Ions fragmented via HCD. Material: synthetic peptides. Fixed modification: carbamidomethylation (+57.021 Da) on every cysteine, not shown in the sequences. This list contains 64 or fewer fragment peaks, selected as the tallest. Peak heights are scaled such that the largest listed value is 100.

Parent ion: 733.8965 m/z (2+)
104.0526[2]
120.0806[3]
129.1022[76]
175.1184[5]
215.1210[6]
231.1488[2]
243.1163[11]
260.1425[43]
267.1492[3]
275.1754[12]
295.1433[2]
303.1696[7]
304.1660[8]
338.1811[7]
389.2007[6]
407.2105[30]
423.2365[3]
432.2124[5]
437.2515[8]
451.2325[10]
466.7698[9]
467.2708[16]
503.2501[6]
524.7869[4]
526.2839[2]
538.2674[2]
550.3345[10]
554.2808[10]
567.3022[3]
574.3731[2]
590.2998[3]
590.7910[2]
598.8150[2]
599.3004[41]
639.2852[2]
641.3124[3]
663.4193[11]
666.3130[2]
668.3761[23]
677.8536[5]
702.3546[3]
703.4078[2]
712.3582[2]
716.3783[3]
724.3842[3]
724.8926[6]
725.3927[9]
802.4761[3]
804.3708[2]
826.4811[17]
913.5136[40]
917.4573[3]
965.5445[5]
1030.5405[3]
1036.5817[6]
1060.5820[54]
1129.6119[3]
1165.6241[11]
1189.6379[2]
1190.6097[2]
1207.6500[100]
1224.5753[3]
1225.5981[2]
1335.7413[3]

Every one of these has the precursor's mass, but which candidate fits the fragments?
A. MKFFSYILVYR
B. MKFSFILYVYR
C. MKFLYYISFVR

MKFFSYILVYR, choice A. In terms of matched b and y ions, the counts are 19 for A, 13 for B and 7 for C.

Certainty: very high, 99%
Peak identities:
- 104.0526: imm(M)
- 120.0806: imm(F)
- 175.1184: y1
- 243.1163: b2-NH3
- 260.1425: b2
- 267.1492: internal FF-CO
- 295.1433: internal FF
- 338.1811: y2
- 389.2007: b3-H2O
- 407.2105: b3
- 423.2365: internal KFF
- 437.2515: y3
- 526.2839: a4
- 550.3345: y4
- 554.2808: b4
- 641.3124: b5
- 663.4193: y5
- 668.3761: y10 2+
- 724.8926: precursor-H2O 2+
- 725.3927: precursor-H2O 2+ 13C
- 804.3708: b6
- 826.4811: y6
- 913.5136: y7
- 917.4573: b7
- 1030.5405: b8
- 1060.5820: y8
- 1129.6119: b9
- 1189.6379: y9-H2O
- 1207.6500: y9
- 1335.7413: y10